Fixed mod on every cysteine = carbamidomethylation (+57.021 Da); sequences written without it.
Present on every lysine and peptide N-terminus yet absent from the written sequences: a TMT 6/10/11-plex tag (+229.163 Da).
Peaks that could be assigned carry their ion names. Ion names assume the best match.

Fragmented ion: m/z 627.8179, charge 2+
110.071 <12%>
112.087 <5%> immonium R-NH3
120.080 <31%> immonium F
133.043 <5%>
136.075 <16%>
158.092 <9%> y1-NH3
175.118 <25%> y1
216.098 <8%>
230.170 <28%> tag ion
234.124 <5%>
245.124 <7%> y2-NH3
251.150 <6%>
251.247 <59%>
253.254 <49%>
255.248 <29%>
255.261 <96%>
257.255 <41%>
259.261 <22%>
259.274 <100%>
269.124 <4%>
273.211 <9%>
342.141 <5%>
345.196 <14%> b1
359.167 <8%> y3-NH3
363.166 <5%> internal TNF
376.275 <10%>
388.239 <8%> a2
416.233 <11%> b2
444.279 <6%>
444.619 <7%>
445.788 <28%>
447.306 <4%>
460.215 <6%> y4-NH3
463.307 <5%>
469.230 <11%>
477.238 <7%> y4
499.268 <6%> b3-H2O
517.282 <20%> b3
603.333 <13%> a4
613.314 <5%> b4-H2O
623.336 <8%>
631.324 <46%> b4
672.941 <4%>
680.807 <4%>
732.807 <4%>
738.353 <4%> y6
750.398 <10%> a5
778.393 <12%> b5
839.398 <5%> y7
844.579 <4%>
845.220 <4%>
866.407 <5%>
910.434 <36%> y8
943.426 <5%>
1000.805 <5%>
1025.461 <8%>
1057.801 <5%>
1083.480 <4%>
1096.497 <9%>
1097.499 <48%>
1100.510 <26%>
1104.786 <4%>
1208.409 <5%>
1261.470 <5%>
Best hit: DATNFTNSR (prob. 99%)
Precursor mass error: +0.7 ppm
Share of listed intensity explained: 32%
Bond coverage: 6 of 8
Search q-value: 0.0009
Protein match: Dolichyl-diphosphooligosaccharide--protein glycosyltransferase subunit 1 (MGAL_10B066712, A0A8B6DCU4)
Protein's organism: Mytilus galloprovincialis

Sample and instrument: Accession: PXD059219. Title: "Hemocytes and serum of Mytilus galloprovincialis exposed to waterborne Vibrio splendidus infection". The sample was prepared from Mytilus galloprovincialis. Sample details: run type: fraction series; material: hemocytes; tmt mix: 5 control and 5 Vibrio splendidus infected pools; fraction: high pH fraction 4. Protease used: trypsin. Mass spectrometer: LTQ Orbitrap Elite.